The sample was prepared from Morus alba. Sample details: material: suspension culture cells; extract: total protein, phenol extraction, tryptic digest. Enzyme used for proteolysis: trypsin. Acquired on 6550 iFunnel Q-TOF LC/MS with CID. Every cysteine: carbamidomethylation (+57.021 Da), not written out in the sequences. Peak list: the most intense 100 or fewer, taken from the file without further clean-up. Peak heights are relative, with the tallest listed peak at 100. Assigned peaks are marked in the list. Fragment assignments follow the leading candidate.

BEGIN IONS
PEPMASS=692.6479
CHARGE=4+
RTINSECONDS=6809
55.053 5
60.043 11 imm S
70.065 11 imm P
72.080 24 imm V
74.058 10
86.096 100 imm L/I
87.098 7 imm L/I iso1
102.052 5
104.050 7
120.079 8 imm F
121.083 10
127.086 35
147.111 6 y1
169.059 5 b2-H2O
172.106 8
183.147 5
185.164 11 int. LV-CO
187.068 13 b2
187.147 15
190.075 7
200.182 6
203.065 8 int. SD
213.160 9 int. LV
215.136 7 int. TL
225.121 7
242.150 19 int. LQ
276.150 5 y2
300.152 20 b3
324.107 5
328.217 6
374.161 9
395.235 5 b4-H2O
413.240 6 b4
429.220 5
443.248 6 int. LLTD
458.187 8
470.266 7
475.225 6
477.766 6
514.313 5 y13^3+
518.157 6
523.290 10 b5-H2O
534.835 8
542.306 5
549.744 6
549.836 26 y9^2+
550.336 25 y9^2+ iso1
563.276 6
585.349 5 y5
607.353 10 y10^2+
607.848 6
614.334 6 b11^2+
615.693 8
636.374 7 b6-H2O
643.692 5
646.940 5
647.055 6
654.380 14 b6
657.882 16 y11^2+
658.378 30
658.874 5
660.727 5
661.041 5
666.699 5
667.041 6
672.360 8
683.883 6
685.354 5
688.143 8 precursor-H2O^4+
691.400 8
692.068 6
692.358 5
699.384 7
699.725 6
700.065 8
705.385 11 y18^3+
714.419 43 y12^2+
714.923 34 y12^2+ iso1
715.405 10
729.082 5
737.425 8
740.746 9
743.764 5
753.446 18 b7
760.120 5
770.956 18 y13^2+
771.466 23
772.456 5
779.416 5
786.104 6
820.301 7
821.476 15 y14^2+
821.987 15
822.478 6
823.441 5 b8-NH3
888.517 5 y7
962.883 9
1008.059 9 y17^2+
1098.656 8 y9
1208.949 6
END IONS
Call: EGLLQLVSDK[Carbamyl]TLLTDPIFRPLVEK
Estimated probability: 90%
Modifications: carbamylation on K10 | Chemical formula: C126H211N31O38 | Theoretical neutral mass: 2766.5531 Da | Mass error: +3.4 ppm | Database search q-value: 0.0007 | From protein: L-ascorbate peroxidase (APX, A0A2P1EDR3) | Position in protein: 199-222 | Residues whose order the peaks leave open: E1-G2, Q5-L6, S8-K10, P16-I17, F18-R19, P20-V22